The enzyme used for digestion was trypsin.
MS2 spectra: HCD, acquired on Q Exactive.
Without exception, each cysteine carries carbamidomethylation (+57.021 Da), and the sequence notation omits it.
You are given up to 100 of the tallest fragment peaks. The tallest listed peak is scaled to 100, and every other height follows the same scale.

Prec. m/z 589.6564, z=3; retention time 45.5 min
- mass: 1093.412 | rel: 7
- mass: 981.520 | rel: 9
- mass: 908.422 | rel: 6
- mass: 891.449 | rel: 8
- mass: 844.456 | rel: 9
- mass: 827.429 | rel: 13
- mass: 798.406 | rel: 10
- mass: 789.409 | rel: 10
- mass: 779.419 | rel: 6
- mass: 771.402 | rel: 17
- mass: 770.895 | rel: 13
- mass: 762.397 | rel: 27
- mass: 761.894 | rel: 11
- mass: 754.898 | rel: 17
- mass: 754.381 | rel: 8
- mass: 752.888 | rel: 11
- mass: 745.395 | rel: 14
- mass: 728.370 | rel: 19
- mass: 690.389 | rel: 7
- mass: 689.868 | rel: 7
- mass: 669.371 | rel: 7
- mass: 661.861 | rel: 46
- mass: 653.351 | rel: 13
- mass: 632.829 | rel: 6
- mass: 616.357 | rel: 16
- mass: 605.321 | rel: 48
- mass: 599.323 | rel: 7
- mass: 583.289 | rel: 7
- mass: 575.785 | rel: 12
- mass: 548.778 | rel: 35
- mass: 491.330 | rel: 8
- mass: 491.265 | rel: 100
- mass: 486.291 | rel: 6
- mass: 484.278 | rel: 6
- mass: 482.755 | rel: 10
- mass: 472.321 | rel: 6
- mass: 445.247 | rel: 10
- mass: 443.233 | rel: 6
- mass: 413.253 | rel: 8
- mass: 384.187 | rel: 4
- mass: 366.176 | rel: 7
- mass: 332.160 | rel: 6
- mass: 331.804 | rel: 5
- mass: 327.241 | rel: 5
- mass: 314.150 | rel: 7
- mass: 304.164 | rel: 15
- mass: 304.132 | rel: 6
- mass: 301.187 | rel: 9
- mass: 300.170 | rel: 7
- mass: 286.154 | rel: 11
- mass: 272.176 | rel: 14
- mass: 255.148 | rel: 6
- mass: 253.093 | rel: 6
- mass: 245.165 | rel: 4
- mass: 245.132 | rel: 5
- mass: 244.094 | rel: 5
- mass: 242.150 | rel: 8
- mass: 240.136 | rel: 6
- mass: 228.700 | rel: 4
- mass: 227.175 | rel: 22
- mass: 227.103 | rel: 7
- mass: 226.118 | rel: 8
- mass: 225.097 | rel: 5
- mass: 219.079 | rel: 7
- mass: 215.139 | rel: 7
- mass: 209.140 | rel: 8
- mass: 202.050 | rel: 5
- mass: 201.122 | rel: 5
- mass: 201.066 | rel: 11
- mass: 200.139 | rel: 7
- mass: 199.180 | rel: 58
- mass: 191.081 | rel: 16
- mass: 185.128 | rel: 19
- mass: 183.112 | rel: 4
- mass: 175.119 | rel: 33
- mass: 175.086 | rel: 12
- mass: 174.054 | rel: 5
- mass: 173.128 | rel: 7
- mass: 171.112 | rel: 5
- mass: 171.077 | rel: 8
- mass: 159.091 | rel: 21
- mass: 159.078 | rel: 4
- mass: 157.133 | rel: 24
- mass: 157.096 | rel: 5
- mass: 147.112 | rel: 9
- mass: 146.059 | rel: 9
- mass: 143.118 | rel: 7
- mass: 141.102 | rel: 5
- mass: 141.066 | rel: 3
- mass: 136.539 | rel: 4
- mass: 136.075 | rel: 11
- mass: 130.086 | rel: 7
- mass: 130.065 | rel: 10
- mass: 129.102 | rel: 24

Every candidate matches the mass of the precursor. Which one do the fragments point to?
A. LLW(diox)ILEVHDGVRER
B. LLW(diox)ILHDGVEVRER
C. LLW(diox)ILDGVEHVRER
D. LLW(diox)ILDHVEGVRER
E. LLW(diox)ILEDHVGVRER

D
For the b and y ions, the match counts are 10 for A, 10 for B, 11 for C, 14 for D and 10 for E.

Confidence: probable
Interpreted peaks: 129.102 is int GV-CO, 157.096 is int GV, 159.091 is immonium W, 175.119 is y1, 199.180 is a2, 225.097 is int DH-CO, 227.175 is b2, 253.093 is int DH, 286.154 is y2-H2O, 300.170 is y5-NH3 2+, 304.164 is y2, 332.160 is int LW(diox), 366.176 is int LDH, 443.233 is y3-NH3, 445.247 is b3, 482.755 is y8-NH3 2+, 491.265 is y8 2+, 548.778 is y9 2+, 599.323 is y5-NH3, 605.321 is y10 2+, 616.357 is y5, 653.351 is y11-NH3 2+, 661.861 is y11 2+, 728.370 is y6-NH3, 745.395 is y6, 761.894 is y12-H2O 2+, 770.895 is y12 2+, 771.402 is y12 2+ 13C, 827.429 is y13 2+, 844.456 is y7, 981.520 is y8